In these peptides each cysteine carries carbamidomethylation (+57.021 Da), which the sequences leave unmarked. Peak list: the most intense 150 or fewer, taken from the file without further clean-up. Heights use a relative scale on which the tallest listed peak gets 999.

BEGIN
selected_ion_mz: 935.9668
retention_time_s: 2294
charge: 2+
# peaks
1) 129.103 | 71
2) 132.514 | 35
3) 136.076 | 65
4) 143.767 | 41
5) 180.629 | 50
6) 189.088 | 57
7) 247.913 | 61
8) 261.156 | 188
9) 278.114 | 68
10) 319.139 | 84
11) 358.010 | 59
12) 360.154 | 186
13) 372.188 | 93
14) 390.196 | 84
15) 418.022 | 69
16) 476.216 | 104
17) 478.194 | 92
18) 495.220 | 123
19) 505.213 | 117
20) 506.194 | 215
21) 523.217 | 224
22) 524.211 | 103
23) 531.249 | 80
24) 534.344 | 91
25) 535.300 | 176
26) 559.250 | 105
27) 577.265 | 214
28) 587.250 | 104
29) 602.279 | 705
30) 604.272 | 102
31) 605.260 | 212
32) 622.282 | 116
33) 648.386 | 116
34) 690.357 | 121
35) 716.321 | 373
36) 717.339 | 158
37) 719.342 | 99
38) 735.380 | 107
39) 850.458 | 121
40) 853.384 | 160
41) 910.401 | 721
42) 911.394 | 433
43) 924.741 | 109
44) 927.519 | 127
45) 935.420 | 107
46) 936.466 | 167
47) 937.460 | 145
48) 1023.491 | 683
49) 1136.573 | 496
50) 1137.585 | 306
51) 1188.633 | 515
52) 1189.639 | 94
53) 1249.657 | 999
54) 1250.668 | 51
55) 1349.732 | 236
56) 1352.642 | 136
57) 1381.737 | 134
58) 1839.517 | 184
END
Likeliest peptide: TSGNYVIIIGHNPDENK 0.99
Modifications: none | Formula: C81H127N23O28 | Theoretical neutral mass: 1869.9221 Da | Mass error: -1.6 ppm | Share of listed intensity explained: 59% | Bond coverage: 12 of 16 | Taxon: Candida albicans
Peaks accounted for: 261.16 y2+ | 390.20 y3+ | 602.28 y5+ | 716.32 y6+ | 853.38 y7+ | 910.40 y8+ | 1023.49 y9+ | 1136.57 y10+ | 1249.66 y11+ | 189.09 b2+ | 360.15 b4+ | 523.22 b5+ | 622.28 b6+ | 735.38 b7+ | 129.10 y1-H2O+ | 372.19 y3-H2O+ | 505.21 b5-H2O+ | 506.19 b5-NH3+ | 604.27 b6-H2O+ | 605.26 b6-NH3+ | 495.22 a5+ | 278.11 internal NY | 136.08 immonium Y | 1137.59 y10+ iso1 | 1250.67 y11+ iso1

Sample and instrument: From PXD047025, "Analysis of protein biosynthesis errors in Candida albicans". The origin of the sample is Candida albicans. Sample details: strain: T0; genotype: wild type; material: cells; medium: YPD; time: exponential phase (OD 1.0-1.5). The proteins were cleaved with trypsin. The data come from Q Exactive.